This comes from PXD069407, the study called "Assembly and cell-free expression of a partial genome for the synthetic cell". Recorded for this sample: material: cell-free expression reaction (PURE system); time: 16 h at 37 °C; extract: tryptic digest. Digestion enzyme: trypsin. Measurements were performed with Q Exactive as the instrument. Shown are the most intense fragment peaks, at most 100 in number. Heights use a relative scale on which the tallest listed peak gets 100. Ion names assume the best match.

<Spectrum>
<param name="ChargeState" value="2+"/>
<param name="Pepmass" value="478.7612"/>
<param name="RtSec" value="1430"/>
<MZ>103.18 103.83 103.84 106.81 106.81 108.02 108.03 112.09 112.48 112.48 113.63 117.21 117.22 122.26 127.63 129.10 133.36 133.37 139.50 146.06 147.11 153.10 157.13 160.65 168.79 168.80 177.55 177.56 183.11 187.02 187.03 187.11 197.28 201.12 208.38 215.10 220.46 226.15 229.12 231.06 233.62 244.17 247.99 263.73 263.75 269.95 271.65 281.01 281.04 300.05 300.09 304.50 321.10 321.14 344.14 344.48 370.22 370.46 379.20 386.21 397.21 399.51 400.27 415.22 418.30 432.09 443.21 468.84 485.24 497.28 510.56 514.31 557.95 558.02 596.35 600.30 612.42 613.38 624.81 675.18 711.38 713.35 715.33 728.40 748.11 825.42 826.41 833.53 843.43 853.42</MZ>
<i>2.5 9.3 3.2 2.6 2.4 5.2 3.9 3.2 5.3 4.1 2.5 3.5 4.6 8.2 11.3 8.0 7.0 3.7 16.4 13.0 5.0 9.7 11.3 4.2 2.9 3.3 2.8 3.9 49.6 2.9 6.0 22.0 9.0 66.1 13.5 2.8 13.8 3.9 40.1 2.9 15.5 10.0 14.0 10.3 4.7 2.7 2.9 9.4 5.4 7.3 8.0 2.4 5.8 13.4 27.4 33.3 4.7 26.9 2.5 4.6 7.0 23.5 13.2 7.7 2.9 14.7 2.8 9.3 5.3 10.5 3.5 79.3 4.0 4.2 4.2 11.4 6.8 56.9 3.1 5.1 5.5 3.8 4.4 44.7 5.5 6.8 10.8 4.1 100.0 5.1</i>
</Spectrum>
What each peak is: {"y1": 147.11, "y2": 244.17, "y3": 400.27, "y4": 514.31, "y5": 613.38, "y6": 728.40, "y7": 843.43, "b2": 229.12, "b3": 344.14, "b4": 443.21, "b6": 713.35, "y1-18": 129.10, "y2-18": 226.15, "y4-17": 497.28, "y5-17": 596.35, "y6-17": 711.38, "y7-18": 825.42, "y7-17": 826.41, "a2": 201.12, "a4": 415.22, "int DV-28": 187.11, "int DV": 215.10, "int DD": 231.06, "int DVNR": 485.24, "Imm-R-17": 112.09}
Suggested sequence: LDDVNRPK - 99%
Modifications: none | Chemical formula: C40H69N13O14 | Monoisotopic mass: 955.5087 Da | Precursor error: -0.9 ppm | Observed mass: 955.508 Da